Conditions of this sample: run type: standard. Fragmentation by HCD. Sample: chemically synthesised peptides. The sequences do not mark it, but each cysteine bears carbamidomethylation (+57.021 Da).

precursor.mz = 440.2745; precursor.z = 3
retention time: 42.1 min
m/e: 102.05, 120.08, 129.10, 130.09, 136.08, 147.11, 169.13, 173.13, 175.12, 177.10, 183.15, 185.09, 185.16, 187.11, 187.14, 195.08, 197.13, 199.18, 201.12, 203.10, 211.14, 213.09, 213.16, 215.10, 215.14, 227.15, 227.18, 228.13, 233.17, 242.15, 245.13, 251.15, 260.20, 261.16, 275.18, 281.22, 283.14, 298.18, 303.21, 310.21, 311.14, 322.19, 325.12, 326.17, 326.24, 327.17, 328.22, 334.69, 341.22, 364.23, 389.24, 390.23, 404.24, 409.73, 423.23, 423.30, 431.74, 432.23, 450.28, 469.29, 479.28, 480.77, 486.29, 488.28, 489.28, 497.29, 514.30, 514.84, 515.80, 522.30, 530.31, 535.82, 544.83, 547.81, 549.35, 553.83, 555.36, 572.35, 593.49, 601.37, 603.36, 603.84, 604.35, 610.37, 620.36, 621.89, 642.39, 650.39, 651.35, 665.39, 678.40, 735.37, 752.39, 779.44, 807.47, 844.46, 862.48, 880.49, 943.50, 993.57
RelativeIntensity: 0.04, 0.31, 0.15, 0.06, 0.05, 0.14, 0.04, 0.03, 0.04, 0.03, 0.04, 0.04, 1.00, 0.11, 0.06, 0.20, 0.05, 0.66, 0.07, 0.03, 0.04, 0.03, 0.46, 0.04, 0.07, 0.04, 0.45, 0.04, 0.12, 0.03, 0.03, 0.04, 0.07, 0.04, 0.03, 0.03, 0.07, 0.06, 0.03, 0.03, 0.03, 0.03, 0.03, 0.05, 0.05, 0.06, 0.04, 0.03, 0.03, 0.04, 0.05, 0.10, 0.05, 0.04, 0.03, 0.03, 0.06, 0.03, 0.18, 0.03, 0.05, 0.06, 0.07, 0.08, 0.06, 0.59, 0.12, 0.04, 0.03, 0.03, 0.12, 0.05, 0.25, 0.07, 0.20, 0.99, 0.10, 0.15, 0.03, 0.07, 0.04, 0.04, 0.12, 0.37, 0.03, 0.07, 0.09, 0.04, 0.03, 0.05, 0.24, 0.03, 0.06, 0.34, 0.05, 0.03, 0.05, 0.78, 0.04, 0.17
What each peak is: a_2 (185.16), y_9^2+ (553.83), y_7 (880.49), internal-LL-28 (199.18), y_8^2+ (497.29), b_2 (213.16), internal-LL (227.18), y_10^2+ (610.37), y_6 (779.44), imm F (120.08), y_9-18^2+ (544.83), y_5 (678.40), y_4 (549.35), y_3 (450.28), y_8 (993.57), y_1-18 (129.10), y_1 (147.11), y_6^2+ (390.23), y_8-18^2+ (488.28), internal-LT (215.14), y_10-18^2+ (601.37), y_7-18^2+ (431.74), y_1-17 (130.09), internal-LT-28 (187.14), b_3 (326.24), internal-LT-18 (197.13), y_7-18 (862.48), internal-LLT (328.22), internal-TT-18 (185.09), imm E (102.05), internal-LLT-18 (310.21), internal-TT (203.10), y_2 (303.21), y_7-17^2+ (432.23), y_4^2+ (275.18)
Interpretation: VLLLTTEVFRK
Confidence: 0.99
Molecular formula: C62H107N15O16
Theoretical neutral mass: 1317.8020 Da
Backbone bonds with an ion: 10 of 10